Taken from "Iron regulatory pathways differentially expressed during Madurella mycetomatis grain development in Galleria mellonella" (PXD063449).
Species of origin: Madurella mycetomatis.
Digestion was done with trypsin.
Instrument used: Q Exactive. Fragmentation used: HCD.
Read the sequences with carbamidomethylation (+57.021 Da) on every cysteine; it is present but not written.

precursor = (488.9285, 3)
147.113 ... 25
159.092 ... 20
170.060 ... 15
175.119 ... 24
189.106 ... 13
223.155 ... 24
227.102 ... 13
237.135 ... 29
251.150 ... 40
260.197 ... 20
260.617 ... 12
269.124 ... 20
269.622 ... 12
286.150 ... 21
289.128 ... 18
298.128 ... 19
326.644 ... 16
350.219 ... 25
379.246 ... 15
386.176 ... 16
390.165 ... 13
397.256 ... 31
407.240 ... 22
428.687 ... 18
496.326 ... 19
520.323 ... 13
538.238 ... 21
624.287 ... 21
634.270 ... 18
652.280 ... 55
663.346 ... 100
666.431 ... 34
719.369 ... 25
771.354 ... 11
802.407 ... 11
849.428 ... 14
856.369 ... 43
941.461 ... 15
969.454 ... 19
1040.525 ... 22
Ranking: {"ERHDGGFGIVHLK": "99%"}
PTMs: none
Calculated monoisotopic mass: 1463.7633 Da
Mass error: +0.2 ppm
Explained intensity: 64%
Cleavages seen: 9 of 12
Protein: 40S ribosomal protein S4 (MMYC01_200788, A0A175WHN2)
Protein positions: 199-211
Precursor neutral mass: 1463.764 Da
Peak identities: y1 147.113, internal HL-28 223.155, internal VH 237.135, internal HL 251.150, y2 260.197, b4-18^2 260.617, b2-17 269.124, b4^2 269.622, b2 286.150, b5-18^2 289.128, b6^2 326.644, internal IVH 350.219, y3-18 379.246, y3 397.256, internal GIVH 407.240, b8^2 428.687, y4 496.326, b4 538.238, a6 624.287, b6-18 634.270, b6 652.280, y6 666.431, b8 856.369, a9 941.461, b9 969.454